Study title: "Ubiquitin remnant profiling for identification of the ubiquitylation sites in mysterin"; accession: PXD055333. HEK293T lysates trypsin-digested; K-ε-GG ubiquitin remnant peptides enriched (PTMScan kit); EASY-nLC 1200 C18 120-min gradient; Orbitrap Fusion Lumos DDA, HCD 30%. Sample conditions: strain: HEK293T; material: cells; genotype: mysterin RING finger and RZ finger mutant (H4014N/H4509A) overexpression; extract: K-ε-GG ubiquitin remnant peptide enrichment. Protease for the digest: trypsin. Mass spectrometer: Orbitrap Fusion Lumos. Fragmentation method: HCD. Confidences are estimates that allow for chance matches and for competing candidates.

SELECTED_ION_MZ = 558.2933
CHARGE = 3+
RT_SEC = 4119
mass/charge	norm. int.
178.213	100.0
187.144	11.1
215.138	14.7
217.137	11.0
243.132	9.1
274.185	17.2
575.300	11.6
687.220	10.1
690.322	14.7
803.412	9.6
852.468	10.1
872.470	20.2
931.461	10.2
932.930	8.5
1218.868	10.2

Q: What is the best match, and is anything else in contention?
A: LEGLSK(gg)QLDWDVR - almost certain

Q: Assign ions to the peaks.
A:
215.138,a2
243.132,b2
274.185,y2
575.300,y4
690.322,y5
803.412,y6
852.468,b7-H2O
931.461,y7

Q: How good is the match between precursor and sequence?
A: Computed m/z 558.2933, giving 0.0 ppm error.

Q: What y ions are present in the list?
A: y2, y4, y5, y6 and y7.

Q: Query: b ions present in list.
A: b2.